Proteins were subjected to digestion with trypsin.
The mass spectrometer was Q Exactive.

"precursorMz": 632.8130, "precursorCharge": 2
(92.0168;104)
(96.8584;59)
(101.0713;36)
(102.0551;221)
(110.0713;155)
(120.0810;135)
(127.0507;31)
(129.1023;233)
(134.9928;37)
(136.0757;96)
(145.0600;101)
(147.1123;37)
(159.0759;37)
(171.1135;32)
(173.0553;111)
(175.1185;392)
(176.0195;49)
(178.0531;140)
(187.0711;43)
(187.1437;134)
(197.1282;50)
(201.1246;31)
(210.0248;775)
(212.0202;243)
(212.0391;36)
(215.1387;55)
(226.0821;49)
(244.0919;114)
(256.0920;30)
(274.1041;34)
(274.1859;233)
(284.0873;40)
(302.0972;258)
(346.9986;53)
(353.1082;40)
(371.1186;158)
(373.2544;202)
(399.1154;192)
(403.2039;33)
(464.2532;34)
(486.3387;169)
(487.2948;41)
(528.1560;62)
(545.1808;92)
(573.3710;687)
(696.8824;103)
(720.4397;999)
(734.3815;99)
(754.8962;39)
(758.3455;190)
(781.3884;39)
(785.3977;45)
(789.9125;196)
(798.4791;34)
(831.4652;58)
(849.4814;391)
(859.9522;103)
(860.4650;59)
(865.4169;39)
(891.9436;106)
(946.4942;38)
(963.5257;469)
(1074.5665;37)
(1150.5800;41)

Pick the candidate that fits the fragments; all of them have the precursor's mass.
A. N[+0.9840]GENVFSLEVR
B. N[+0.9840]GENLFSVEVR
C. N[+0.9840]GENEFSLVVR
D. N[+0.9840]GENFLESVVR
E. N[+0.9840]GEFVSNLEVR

Choice C, N[+0.9840]GENEFSLVVR. For the b and y ions, the match counts are 6 for A, 6 for B, 11 for C, 7 for D and 5 for E.

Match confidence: fairly confident, 95%
Fragment ions:
y1 175.1185
y2 274.1859
y3 373.2544
y4 486.3387
y5 573.3710
y6 720.4397
y7 849.4814
y8 963.5257
b2 173.0553
b3 302.0972
b5 545.1808
y7-H2O 831.4652
y8-NH3 946.4942
b3-H2O 284.0873
b4-NH3 399.1154
b5-NH3 528.1560
a2 145.0600
a3 274.1041
internal GE-CO 159.0759
internal GE 187.0711
internal SL 201.1246
internal EN-H2O 226.0821
internal EN 244.0919
Imm-E 102.0551
Imm-F 120.0810